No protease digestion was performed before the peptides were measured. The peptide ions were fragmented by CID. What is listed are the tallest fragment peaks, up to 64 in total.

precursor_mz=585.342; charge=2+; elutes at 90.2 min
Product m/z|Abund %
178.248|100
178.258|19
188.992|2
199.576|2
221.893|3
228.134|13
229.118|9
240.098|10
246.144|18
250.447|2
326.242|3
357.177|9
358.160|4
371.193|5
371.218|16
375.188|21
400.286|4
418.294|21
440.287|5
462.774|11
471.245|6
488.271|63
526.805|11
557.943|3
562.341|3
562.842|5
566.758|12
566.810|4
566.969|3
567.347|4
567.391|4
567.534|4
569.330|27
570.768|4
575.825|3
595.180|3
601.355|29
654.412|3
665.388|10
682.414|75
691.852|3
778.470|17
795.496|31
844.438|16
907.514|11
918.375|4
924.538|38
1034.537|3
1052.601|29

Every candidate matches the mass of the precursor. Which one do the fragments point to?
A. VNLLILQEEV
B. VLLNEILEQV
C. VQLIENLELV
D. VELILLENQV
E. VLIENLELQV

Option B. Matching the b and y ions to the spectrum gives 2 for A, 12 for B, 2 for C, 4 for D and 9 for E.

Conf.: high
Ions assigned: y2-H2O (228.13) | y2-NH3 (229.12) | y2 (246.14) | b3 (326.24) | y3-H2O (357.18) | y3-NH3 (358.16) | int. LEQ (371.19) | y3 (375.19) | b4 (440.29) | y4-NH3 (471.25) | y4 (488.27) | b5 (569.33) | y5 (601.36) | b6-NH3 (665.39) | b6 (682.41) | b7-NH3 (778.47) | b7 (795.50) | y7 (844.44) | b8-NH3 (907.51) | b8 (924.54) | b9 (1052.60)